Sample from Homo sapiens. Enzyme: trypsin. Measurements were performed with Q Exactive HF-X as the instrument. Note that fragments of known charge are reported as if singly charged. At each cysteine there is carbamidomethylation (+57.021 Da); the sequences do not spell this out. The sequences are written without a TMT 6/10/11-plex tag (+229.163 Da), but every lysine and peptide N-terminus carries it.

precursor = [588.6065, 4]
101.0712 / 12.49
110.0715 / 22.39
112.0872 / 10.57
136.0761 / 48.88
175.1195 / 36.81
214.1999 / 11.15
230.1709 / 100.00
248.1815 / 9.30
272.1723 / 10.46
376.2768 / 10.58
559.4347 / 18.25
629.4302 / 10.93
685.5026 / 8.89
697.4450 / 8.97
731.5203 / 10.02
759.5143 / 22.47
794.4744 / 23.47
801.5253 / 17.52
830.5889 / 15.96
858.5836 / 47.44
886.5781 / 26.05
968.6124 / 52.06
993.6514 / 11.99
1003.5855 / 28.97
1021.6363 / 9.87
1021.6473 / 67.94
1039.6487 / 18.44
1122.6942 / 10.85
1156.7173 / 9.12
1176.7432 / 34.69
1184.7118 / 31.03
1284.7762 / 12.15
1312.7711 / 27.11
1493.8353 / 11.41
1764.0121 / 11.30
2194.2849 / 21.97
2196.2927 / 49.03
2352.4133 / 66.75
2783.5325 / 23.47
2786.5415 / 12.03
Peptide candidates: {"KATVYYQAPLEKPR": "confident, 99%"}
Monoisotopic mass: 2350.3981 Da; Bonds covered: 9 of 13; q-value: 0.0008; Source protein: ATPase family AAA domain-containing protein 2 (ATAD2, Q6PL18); Residues: 300-313; Species: Homo sapiens; Residues whose order the peaks leave open: K1-T3, P9-E11
Annotated peaks:
- immonium Q, 101.07
- immonium R-NH3, 112.09
- immonium Y, 136.08
- y1, 175.12
- intact tag, 230.17
- y2, 272.17
- a1, 559.43
- y3, 629.43
- int. PLEK, 697.45
- a3, 731.52
- b3, 759.51
- a4, 830.59
- b4, 858.58
- y6, 968.61
- a5, 993.65
- y7-H2O, 1021.64
- b5, 1021.65
- y7, 1039.65
- a6, 1156.72
- b6, 1184.71
- a7, 1284.78
- b7, 1312.77
- y10, 1493.84